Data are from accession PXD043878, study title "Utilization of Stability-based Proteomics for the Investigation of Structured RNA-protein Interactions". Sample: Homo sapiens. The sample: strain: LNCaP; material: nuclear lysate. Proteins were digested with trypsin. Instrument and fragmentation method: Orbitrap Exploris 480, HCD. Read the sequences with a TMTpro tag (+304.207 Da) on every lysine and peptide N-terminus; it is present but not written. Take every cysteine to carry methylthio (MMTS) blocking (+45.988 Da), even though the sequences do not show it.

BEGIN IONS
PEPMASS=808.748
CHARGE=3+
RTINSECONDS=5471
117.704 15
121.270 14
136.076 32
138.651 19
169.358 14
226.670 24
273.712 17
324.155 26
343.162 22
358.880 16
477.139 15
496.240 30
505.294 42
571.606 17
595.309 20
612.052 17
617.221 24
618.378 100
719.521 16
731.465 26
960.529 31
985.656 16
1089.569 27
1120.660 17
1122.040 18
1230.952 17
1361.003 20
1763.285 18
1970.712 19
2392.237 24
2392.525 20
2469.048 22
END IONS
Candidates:
* EAILNDEIYCPPETAVLLA [fairly high, 90%]
Modified residues: only the fixed ones | Calculated monoisotopic mass: 2423.2289 Da | Intensity explained: 47% | Protein: Radixin (RDX, P35241) | Specificity: one end was not made by the enzyme
Marked peaks: 505.29 [b2] | 618.38 [b3] | 731.47 [b4] | 960.53 [b6] | 1089.57 [b7] | 324.16 [internal PPE] | 343.16 [internal LND] | 496.24 [internal PPETA] | 595.31 [internal PPETAV] | 136.08 [Imm-Y]